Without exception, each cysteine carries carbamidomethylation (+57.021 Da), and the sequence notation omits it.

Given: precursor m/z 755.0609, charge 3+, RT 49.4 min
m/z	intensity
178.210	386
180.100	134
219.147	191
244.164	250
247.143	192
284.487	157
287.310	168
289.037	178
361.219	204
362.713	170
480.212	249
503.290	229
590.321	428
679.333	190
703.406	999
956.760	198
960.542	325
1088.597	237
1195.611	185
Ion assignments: 361.219 y3 +SVR, 503.290 y5 +AA, 590.321 y6 +S, 703.406 y7 +I, 960.542 y10 +GSI, 1088.597 y12 +GA, 247.143 b2 +FV, 219.147 a2
Proposed sequence: FVNGGSAQESVVGAGSIISAASVR, 90%
Mods: none; Calculated mass: 2262.1604 Da; Precursor mass error: +0.2 ppm; Share of listed intensity explained: 55%; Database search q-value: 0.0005; Protein: Glucose-1-phosphate adenylyltransferase (glgC, A0R2E1)

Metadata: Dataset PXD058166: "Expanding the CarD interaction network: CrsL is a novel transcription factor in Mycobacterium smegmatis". Sampled organism(s): Mycolicibacterium smegmatis. Experimental condition: material: cells; genotype: CarD-FLAG; treatment: anhydrotetracycline induction; dose: 1 ng/mL anhydrotetracycline; time: stationary phase (24 h); medium: Middlebrook 7H9 with 0.2% glycerol and 0.05% Tween 80; extract: anti-FLAG immunoprecipitation eluate. The proteins had been digested by trypsin. The measurements used Orbitrap Fusion Lumos as the mass spectrometer and HCD for fragmentation.